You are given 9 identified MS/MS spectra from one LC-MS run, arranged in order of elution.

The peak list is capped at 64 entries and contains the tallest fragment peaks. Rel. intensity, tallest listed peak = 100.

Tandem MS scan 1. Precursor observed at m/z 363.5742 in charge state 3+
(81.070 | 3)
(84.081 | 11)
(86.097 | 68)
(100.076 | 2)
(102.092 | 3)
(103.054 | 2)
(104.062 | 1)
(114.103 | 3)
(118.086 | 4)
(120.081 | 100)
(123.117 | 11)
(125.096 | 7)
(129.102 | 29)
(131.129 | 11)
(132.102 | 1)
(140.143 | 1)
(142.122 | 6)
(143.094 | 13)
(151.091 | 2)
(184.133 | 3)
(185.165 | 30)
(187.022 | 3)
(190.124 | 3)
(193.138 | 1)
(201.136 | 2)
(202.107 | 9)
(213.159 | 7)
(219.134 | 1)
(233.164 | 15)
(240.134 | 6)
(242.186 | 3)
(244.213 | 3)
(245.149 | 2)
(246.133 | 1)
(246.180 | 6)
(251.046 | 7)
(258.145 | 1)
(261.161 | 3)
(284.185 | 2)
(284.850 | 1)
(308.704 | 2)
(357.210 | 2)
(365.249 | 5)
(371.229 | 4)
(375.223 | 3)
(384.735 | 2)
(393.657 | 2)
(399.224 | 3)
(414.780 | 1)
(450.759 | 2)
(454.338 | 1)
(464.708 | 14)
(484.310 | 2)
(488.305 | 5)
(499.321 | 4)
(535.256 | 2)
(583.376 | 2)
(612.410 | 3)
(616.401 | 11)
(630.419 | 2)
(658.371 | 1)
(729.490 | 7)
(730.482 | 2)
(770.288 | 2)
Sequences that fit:
1. FLVIKLEKV | 0.99
Calculated monoisotopic mass: 1087.7005 Da
Intensity explained: 64%
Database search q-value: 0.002
Observed mass: 1087.701 Da
Ion assignments:
  120.08 imm(F)
  86.10 imm(L/I)
  185.17 internal LV-CO
  233.16 a2+
  84.08 imm(K-NH3)
  616.40 y5+
  213.16 internal LV
  729.49 y6+
  240.13 internal EK-H2O
  246.18 y2+
  488.31 y4+
  365.25 y6++
  118.09 y1+
  499.32 internal KLEK
  371.23 internal KLE
  261.16 b2+
  242.19 internal IK
  375.22 y3+
  308.70 y5++
  484.31 internal IKLE
  357.21 y3-H2O+
  100.08 y1-H2O+
  258.15 internal EK
  454.34 internal LVIK
  414.78 y7++

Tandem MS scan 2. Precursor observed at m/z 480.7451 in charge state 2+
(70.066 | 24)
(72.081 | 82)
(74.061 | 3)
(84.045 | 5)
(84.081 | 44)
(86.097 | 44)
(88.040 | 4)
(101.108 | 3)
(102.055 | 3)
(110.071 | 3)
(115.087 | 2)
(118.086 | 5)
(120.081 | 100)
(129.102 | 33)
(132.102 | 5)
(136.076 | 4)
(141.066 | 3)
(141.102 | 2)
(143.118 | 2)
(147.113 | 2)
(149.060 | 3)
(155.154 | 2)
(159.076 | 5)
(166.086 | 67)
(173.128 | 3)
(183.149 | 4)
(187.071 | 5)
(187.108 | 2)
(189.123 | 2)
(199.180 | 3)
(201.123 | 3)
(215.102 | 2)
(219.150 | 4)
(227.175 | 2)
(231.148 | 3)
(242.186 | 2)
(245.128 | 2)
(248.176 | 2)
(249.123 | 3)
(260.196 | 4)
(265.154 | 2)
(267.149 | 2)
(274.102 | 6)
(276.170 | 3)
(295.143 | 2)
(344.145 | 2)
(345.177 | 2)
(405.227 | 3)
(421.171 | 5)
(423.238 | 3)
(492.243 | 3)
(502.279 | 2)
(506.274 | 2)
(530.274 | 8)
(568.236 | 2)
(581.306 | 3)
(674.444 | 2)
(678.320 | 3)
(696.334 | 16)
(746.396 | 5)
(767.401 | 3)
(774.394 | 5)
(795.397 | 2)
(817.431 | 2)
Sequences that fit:
1. KFFTGDVF | 0.95
Calculated monoisotopic mass: 959.4753 Da
Intensity explained: 64%
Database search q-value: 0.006
Organism: Homo sapiens
Observed mass: 959.476 Da
Ion assignments:
  120.08 imm(F)
  72.08 imm(V)
  166.09 y1+
  84.08 imm(K-NH3)
  696.33 b6+
  274.10 internal TGD
  421.17 internal FTGD
  159.08 internal TG
  88.04 imm(D)
  74.06 imm(T)
  423.24 b3+
  276.17 b2+
  581.31 b5+
  141.07 internal TG-H2O
  678.32 b6-H2O+
  249.12 internal FT
  405.23 b3-H2O+
  101.11 a1+
  187.11 internal DV-CO
  795.40 b7+
  506.27 b4-H2O+
  265.15 y2+
  267.15 internal FF-CO
  295.14 internal FF
  248.18 a2+
  215.10 internal DV

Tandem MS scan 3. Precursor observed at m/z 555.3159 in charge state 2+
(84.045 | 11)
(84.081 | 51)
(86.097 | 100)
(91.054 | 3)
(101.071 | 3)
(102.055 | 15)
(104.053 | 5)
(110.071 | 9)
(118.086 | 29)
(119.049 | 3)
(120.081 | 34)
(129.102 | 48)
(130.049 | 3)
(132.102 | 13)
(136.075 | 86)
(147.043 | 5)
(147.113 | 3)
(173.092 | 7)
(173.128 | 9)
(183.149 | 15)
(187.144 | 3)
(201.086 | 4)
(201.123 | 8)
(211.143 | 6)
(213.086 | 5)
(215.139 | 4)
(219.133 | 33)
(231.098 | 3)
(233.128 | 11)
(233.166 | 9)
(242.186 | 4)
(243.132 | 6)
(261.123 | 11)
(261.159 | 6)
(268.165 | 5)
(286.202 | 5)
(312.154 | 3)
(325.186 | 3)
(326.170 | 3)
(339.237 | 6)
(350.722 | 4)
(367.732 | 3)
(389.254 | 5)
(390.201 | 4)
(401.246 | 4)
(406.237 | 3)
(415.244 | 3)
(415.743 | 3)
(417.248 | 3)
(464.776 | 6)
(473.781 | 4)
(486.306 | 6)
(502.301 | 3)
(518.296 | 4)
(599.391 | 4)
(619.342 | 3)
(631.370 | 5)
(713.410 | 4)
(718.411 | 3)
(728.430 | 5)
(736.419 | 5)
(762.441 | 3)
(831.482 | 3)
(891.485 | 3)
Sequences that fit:
1. YPIKFIETV | 0.99
Calculated monoisotopic mass: 1108.6168 Da
Intensity explained: 75%
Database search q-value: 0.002
Organism: Homo sapiens
Observed mass: 1108.617 Da
Ion assignments:
  86.10 imm(L/I)
  136.08 imm(Y)
  84.08 imm(K-NH3)
  120.08 imm(F)
  219.13 y2+
  118.09 y1+
  102.06 imm(E)
  183.15 internal PI-CO
  233.13 a2+
  261.12 b2+
  84.05 imm(E-H2O)
  201.12 y2-H2O+
  339.24 internal PIK
  211.14 internal PI
  261.16 internal FI
  486.31 internal PIKF
  464.78 y8-H2O++
  243.13 internal IE
  728.43 internal PIKFIE
  389.25 internal IKF
  736.42 y6+
  631.37 b5-H2O+
  213.09 internal ET-H2O
  390.20 internal FIE
  518.30 internal KFIE
  599.39 internal PIKFI
  242.19 internal IK
  473.78 y8++
  215.14 internal IE-CO
  231.10 internal ET
  891.49 b7+
  831.48 y7-H2O+
  718.41 y6-H2O+
  325.19 b5++
  502.30 b4+
  762.44 b6+

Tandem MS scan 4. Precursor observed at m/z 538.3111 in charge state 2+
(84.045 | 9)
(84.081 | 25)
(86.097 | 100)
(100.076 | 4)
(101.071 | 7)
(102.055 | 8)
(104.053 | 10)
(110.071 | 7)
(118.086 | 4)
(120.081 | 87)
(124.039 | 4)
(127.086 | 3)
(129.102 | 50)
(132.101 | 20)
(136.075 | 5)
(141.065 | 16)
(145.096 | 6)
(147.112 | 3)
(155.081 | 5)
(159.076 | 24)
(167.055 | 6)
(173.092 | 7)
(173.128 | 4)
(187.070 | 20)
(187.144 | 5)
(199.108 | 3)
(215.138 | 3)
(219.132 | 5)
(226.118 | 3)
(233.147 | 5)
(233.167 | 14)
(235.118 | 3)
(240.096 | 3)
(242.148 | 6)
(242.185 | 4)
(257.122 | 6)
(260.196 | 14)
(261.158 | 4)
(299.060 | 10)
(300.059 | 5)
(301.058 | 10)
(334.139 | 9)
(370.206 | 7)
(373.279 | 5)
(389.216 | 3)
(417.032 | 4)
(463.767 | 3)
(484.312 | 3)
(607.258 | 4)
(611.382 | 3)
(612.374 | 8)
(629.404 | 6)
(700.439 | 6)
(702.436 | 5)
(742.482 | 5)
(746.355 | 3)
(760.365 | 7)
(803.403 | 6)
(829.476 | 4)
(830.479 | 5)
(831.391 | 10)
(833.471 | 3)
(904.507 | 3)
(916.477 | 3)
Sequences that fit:
1. GEFIQQLKL | 0.99
Calculated monoisotopic mass: 1074.6073 Da
Intensity explained: 57%
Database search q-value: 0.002
Organism: Homo sapiens
Observed mass: 1074.608 Da
Ion assignments:
  86.10 imm(L/I)
  120.08 imm(F)
  84.08 imm(K-NH3)
  159.08 a2+
  132.10 y1+
  187.07 b2+
  260.20 y2+
  84.05 imm(E-H2O)
  334.14 b3+
  102.06 imm(E)
  612.37 y5-NH3+
  370.21 internal IQQ
  101.07 imm(Q)
  257.12 internal QQ
  242.15 internal IQ
  742.48 y6+
  373.28 y3+
  242.19 y2-H2O+
  261.16 internal FI
  389.22 internal FIQ
  484.31 y4-NH3+

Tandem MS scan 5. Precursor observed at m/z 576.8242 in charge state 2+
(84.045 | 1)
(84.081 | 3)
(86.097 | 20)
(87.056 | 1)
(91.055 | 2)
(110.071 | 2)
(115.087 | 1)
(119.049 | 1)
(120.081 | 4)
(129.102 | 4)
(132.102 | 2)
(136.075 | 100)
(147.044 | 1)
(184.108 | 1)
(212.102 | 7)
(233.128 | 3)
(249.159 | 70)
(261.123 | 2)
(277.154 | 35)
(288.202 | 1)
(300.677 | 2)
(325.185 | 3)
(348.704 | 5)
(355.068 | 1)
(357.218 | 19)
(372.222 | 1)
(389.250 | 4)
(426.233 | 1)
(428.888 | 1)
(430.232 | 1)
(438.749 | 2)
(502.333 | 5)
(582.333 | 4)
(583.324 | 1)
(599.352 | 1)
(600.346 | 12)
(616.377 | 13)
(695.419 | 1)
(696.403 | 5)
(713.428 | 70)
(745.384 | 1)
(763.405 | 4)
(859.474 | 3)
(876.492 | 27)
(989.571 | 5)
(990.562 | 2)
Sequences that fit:
1. YLYPNLTRL | 0.99
Calculated monoisotopic mass: 1151.6339 Da
Intensity explained: 90%
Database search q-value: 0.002
Organism: Homo sapiens
Observed mass: 1151.634 Da
Ion assignments:
  136.08 imm(Y)
  249.16 a2+
  713.43 y6+
  277.15 b2+
  876.49 y7+
  86.10 imm(L/I)
  357.22 y6++
  616.38 y5+
  212.10 internal PN
  502.33 y4+
  696.40 y6-NH3+
  348.70 y6-NH3++
  989.57 y8+
  582.33 internal PNLTR
  389.25 y3+
  325.19 internal PNL
  233.13 internal YP-CO
  438.75 y7++
  261.12 internal YP
  132.10 y1+
  599.35 y5-NH3+
  87.06 imm(N)
  372.22 y3-NH3+
  426.23 internal PNLT
  430.23 y7-NH3++
  184.11 internal PN-CO
  695.42 y6-H2O+
  288.20 y2+

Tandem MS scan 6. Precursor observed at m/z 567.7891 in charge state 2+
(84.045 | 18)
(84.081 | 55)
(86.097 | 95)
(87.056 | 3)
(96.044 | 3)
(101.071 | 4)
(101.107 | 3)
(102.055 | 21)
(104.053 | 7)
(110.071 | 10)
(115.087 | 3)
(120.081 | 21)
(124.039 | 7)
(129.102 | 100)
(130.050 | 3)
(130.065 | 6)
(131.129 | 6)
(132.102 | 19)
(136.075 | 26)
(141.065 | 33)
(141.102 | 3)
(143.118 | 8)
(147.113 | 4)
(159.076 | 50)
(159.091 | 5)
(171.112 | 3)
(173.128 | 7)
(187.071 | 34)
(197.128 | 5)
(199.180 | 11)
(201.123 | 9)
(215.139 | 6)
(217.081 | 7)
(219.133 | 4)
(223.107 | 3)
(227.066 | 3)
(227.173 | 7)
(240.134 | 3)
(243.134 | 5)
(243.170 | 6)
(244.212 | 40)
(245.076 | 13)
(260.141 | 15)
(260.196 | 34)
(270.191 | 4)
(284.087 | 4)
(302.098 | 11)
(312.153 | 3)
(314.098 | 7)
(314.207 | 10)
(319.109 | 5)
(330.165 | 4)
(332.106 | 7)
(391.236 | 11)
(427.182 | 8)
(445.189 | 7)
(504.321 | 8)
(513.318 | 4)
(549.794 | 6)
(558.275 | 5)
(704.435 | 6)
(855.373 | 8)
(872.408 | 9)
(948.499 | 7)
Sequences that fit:
1. GEDESLLMKL | 0.99
Calculated monoisotopic mass: 1133.5638 Da
Intensity explained: 49%
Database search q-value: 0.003
Organism: Homo sapiens
Observed mass: 1133.564 Da
Ion assignments:
  86.10 imm(L/I)
  84.08 imm(K-NH3)
  159.08 a2+
  260.20 y2+
  187.07 b2+
  102.06 imm(E)
  132.10 y1+
  84.05 imm(E-H2O)
  391.24 y3+
  302.10 b3+
  314.21 internal SLL
  504.32 y4+
  332.11 internal DES
  948.50 y8+
  314.10 internal DES-H2O
  445.19 internal DESL
  104.05 imm(M)
  704.44 y6+
  243.17 y2-NH3+
  330.17 internal ESL
  284.09 b3-H2O+
  312.15 internal ESL-H2O
  101.11 imm(K)

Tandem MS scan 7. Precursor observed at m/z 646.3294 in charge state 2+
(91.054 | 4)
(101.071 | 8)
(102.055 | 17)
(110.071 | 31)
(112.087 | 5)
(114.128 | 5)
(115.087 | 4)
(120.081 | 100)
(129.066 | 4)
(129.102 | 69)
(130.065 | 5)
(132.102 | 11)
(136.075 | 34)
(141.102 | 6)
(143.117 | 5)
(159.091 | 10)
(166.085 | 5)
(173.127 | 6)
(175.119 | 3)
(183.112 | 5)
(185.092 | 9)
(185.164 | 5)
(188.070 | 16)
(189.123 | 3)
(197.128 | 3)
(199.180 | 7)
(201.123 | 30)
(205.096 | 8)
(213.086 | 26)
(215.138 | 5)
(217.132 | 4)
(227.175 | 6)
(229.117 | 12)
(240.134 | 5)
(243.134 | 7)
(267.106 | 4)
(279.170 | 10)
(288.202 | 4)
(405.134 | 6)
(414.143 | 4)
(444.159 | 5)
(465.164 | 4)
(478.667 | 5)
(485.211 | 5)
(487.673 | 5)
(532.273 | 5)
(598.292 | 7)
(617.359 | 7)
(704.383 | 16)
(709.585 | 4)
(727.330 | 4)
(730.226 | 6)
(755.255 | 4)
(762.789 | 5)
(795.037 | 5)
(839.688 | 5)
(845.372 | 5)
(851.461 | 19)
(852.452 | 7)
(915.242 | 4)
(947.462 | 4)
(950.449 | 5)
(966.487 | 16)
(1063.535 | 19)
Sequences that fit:
1. VEPDFSSIERL | 0.99
Calculated monoisotopic mass: 1290.6456 Da
Intensity explained: 36%
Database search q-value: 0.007
Organism: Homo sapiens
Observed mass: 1290.644 Da
Ion assignments:
  120.08 imm(F)
  201.12 a2+
  851.46 y7+
  1063.54 y9+
  102.06 imm(E)
  966.49 y8+
  229.12 b2+
  132.10 y1+
  617.36 y5+
  532.27 y9++
  112.09 imm(R-NH3)
  288.20 y2+

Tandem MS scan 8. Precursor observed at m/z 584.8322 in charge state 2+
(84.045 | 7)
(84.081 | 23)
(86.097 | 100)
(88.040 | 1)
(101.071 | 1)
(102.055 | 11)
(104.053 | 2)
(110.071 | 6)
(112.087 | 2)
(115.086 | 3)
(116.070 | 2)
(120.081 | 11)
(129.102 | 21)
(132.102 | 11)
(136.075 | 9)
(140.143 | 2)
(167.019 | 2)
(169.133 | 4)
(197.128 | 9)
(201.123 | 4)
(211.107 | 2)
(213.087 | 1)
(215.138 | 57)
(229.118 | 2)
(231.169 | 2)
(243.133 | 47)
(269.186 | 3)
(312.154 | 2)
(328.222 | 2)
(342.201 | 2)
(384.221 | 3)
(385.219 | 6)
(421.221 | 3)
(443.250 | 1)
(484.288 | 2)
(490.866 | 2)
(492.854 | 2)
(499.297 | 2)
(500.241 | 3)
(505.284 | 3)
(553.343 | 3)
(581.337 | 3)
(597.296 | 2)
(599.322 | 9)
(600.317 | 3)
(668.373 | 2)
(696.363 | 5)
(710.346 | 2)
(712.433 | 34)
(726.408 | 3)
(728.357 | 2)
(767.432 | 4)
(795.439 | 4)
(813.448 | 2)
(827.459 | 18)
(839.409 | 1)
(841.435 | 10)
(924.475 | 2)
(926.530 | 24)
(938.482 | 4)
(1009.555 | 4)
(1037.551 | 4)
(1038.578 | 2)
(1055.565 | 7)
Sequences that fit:
1. LEVDLRDPVL | 0.99
Calculated monoisotopic mass: 1167.6499 Da
Intensity explained: 74%
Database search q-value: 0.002
Organism: Homo sapiens
Observed mass: 1167.650 Da
Ion assignments:
  86.10 imm(L/I)
  215.14 a2+
  243.13 b2+
  712.43 y6+
  926.53 y8+
  827.46 y7+
  132.10 y1+
  102.06 imm(E)
  841.44 b7+
  197.13 internal PV
  84.05 imm(E-H2O)
  1055.57 y9+
  385.22 internal DLR
  938.48 b8+
  169.13 internal PV-CO
  201.12 internal EV-CO
  1037.55 b9+
  421.22 b7++
  581.34 y5-H2O+
  726.41 b6+
  500.24 internal DLRD
  112.09 imm(R-NH3)
  328.22 y3+
  231.17 y2+
  229.12 internal EV
  342.20 b3+
  211.11 internal EV-H2O
  813.45 a7+
  484.29 internal VDLR
  312.15 internal DPV
  88.04 imm(D)
  213.09 internal DP
  443.25 y4+

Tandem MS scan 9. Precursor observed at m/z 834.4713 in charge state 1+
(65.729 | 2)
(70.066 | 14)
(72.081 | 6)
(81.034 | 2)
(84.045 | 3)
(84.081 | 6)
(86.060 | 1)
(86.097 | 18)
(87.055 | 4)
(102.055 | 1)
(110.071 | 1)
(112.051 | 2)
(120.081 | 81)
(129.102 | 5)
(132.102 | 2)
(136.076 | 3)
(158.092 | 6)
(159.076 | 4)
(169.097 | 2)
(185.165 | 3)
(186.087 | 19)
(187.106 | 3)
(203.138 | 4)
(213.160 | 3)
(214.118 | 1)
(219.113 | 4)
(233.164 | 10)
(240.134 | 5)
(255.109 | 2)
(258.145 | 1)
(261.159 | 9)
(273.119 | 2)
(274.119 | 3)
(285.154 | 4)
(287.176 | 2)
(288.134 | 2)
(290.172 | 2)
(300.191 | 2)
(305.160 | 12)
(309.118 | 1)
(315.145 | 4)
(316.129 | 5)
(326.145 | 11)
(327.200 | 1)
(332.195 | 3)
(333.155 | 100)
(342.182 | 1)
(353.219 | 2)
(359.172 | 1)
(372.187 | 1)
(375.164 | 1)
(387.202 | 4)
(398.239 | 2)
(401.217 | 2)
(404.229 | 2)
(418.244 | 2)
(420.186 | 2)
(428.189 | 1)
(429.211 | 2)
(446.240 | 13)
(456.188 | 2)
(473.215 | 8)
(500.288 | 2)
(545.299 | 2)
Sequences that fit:
1. NAFIVSAI | 0.98
Calculated monoisotopic mass: 833.4647 Da
Intensity explained: 74%
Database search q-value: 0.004
Organism: Homo sapiens
Observed mass: 833.464 Da
Ion assignments:
  333.16 b3+
  120.08 imm(F)
  186.09 b2+
  86.10 imm(L/I)
  446.24 b4+
  305.16 a3+
  233.16 internal FI-CO
  261.16 internal FI
  158.09 a2+
  72.08 imm(V)
  240.13 internal VSA-H2O
  219.11 internal AF
  159.08 internal SA
  203.14 y2+
  87.06 a1+
  332.20 internal AFI
  187.11 internal VS
  213.16 internal IV
  185.17 internal IV-CO
  418.24 a4+
  300.19 internal IVS
  290.17 y3+
  132.10 y1+
  429.21 b4-NH3+
  169.10 internal VS-H2O
  258.15 internal VSA

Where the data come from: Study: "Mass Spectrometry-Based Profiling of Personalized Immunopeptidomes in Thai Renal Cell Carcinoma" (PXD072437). This sample is of Homo sapiens origin. Tissue pulverised and lysed; HLA class I complexes immunopurified with W6/32 antibody on Protein G; peptides eluted in 10% acetic acid; offline RP-HPLC into 11 pooled fractions; nano LC-MS/MS on Q Exactive, label-free. No digest: the peptides were measured without adding a protease. Mass spectrometer: Q Exactive HF.